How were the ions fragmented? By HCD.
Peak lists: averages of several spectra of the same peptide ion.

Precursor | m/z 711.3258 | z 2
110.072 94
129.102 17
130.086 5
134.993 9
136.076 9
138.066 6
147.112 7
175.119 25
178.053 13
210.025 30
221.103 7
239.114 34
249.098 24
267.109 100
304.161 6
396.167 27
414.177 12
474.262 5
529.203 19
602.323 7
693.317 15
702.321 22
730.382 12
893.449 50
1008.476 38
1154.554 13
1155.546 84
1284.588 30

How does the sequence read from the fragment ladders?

The uncharged mass of the precursor at m/z 711.3258 (2+) is 1420.637 Da.

y ions in order from the C-terminus, measured from water plus a proton (19.018):
y1 175.119: +156.101 = R
y2 304.161: +129.042 = E
y4 474.262: +170.101 = a gap (could be A + V, or G + L/I, in either order)
y5 602.323: +128.061 = Q
y6 730.382: +128.059 = Q
y7 893.449: +163.067 = Y
y8 1008.476: +115.027 = possibly D
y9 1155.546: +147.070 = F
y10 1284.588: +129.042 = E
MH+ - last y ion: 137.06 = H

Reading the b ions from the N-terminus, with a proton (1.007) as the start:
b2 267.109: +266.102 = a gap (could be E + H, in either order)
b3 414.177: +147.068 = F
b4 529.203: +115.026 = possibly D

That gives HEF[gap 115.026]YQQ[gap 170.101]ER; these steps do not settle the rest.

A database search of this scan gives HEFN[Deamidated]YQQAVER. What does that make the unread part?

The gap of 115.026 is N[Deamidated], calculated 115.027.
The gap of 170.101 is AV, calculated 170.106.
Total: 1420.637 Da calculated, 1420.637 Da from the precursor.

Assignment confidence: 99%
Identified fragments: 267.11 is b2, 110.07 is immonium H, 1155.55 is y9, 893.45 is y7, 1008.48 is y8, 239.11 is a2, 1284.59 is y10, 396.17 is b3-H2O, 175.12 is y1, 249.10 is b2-H2O, 702.32 is p-H2O++, 529.20 is b4, 414.18 is b3, 730.38 is y6, 136.08 is immonium Y, 602.32 is y5, 304.16 is y2, 474.26 is y4